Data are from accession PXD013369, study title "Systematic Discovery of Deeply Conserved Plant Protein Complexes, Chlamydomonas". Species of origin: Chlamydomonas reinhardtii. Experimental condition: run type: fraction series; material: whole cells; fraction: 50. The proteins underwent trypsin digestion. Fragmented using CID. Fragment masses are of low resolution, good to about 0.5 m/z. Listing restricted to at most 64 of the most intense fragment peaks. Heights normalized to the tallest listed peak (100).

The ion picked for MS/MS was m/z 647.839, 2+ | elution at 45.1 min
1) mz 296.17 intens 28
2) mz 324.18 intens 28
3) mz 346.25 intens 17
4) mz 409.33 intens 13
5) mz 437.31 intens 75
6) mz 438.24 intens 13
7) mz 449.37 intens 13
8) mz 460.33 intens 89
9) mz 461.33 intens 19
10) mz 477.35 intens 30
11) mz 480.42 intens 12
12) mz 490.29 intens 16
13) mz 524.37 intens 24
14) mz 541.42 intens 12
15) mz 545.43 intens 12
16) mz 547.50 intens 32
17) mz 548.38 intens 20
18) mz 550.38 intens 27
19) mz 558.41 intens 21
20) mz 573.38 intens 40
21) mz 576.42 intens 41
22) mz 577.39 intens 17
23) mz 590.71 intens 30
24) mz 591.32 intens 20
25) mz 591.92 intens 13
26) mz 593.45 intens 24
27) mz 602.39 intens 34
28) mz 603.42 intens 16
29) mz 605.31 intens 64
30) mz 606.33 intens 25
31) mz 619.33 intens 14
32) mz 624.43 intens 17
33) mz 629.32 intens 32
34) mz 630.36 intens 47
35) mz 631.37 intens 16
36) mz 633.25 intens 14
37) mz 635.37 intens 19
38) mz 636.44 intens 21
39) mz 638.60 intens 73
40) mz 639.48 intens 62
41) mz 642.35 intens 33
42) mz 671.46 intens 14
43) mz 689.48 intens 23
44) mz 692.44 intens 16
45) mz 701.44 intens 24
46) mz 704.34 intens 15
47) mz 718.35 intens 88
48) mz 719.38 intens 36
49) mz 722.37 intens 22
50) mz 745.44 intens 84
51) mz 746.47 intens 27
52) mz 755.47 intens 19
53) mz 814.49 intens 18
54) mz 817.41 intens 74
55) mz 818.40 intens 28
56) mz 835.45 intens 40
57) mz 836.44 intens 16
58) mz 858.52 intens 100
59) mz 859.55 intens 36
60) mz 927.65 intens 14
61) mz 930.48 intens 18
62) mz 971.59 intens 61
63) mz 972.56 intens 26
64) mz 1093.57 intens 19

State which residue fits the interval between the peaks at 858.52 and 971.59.
They sit 113.07 apart, and that matches leucine or isoleucine (L/I) (residue mass 113.08).

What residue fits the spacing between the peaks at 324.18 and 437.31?
The spacing comes out at 113.13. That corresponds to leucine or isoleucine (L/I), residue mass 113.08.

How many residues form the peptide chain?
The peptide is 11 residues long.

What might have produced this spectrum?
C[+57.0215]YIITALPDTK
Est. probability: 99%

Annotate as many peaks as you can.
y4 (460.33), y5 (573.38), y7 (745.44), y8 (858.52), y9 (971.59), b2 (324.18), b3 (437.31), b4 (550.38), b6 (722.37), b7 (835.45), b5-H2O (633.25), b6-H2O (704.34), a2 (296.17), a3 (409.33), p-H2O²⁺ (638.60), b3+i (438.24), y4+i (461.33), y7+i (746.47), b7+i (836.44), y8+i (859.55), y9+i (972.56)

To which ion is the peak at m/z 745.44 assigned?
The peak at m/z 745.44 belongs to y7, i.e. the last 7 residues (TALPDTK), charge 1+.

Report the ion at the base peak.
The ion at m/z 858.52 is y8, corresponding to the last 8 residues (ITALPDTK), charge 1+.

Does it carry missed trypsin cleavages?
Missed cleavages: none.